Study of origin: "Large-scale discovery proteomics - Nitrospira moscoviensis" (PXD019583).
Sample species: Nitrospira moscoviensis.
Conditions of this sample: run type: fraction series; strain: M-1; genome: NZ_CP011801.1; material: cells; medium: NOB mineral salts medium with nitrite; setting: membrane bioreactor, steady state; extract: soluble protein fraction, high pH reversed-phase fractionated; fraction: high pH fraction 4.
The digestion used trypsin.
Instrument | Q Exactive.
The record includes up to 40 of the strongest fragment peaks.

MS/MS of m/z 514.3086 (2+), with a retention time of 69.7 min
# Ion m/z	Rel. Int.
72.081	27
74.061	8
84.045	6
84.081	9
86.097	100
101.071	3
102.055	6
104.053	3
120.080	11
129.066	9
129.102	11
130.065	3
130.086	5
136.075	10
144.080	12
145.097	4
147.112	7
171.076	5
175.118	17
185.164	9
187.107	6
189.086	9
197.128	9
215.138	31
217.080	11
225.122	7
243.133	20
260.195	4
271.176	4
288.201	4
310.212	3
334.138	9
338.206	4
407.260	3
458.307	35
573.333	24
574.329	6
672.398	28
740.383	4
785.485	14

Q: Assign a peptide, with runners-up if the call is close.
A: ELIVDGLLR 0.99

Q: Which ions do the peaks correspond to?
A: 72.081 imm(V) | 84.045 imm(E-H2O) | 86.097 imm(L/I) | 102.055 a1 | 175.118 y1 | 215.138 a2 | 225.122 b2-H2O | 243.133 b2 | 271.176 y2-NH3 | 288.201 y2 | 338.206 b3-H2O | 458.307 y4 | 573.333 y5 | 672.398 y6 | 785.485 y7

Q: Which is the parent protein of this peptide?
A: VWFA domain-containing protein (NITMOv2_4068, A0A0K2GIM2), residues 522 to 530.

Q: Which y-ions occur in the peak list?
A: y1, y2, y4, y5, y6 and y7.